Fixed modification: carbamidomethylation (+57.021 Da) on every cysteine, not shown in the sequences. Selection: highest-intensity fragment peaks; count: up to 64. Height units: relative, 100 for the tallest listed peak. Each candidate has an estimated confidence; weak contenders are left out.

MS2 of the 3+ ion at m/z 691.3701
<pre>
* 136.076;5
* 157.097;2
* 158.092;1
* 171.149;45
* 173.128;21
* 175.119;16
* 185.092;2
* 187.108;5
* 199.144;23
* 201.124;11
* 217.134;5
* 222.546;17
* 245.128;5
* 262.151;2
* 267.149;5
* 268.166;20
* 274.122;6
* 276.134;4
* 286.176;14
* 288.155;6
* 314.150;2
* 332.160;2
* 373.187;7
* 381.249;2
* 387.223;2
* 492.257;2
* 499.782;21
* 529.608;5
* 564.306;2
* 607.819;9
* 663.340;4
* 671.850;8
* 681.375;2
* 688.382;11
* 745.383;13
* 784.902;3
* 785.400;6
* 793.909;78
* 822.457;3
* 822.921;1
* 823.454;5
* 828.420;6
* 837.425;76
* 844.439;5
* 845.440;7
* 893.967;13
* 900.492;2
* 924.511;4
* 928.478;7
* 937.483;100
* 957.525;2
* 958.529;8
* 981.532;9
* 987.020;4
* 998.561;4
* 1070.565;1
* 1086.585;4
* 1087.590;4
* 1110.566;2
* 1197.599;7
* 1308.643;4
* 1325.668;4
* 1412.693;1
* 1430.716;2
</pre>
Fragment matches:
SP-CO internal 157.097
y1-NH3 158.092
a2 171.149
SI-CO internal 173.128
y1 175.119
SP internal 185.092
VS internal 187.108
b2 199.144
SI internal 201.124
y2-NH3 245.128
y2 262.151
b3-H2O 268.166
FQ internal 276.134
b3 286.176
SIS internal 288.155
SPF-H2O internal 314.150
SPF internal 332.160
PFQ internal 373.187
b4-H2O 381.249
VSIS internal 387.223
y4 492.257
y9++ 499.782
y10++ 564.306
y11++ 607.819
y12-NH3++ 663.340
y12++ 671.850
y6 688.382
y13++ 745.383
y14-H2O++ 784.902
y14-NH3++ 785.400
y14++ 793.909
y15-H2O++ 828.420
y15++ 837.425
y16++ 893.967
y8-NH3 924.511
b9-NH3 928.478
y17++ 937.483
y9-NH3 981.532
y18++ 987.020
y9 998.561
y10-NH3 1110.566
y11-NH3 1197.599
y12-NH3 1325.668
Proposed sequence: VVSISPFQSEGPRPVMVSR
Match probability: 99%
Mods: none
Chemical formula: C91H150N26O27S
Precursor mass error: +0.0 ppm
Bond coverage: 14 of 18
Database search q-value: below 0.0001
Protein match: Translocase of chloroplast (KK1_018623, A0A151TAI4)
Taxon: Cajanus cajan
Stretches of unproven order: G11-R13, P14-V15, M16-V17

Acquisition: In terms of species, the sample is from Cajanus cajan. Sample conditions: material: leaf. Enzymatic digestion was performed using trypsin. The mass spectrometer was Q Exactive HF.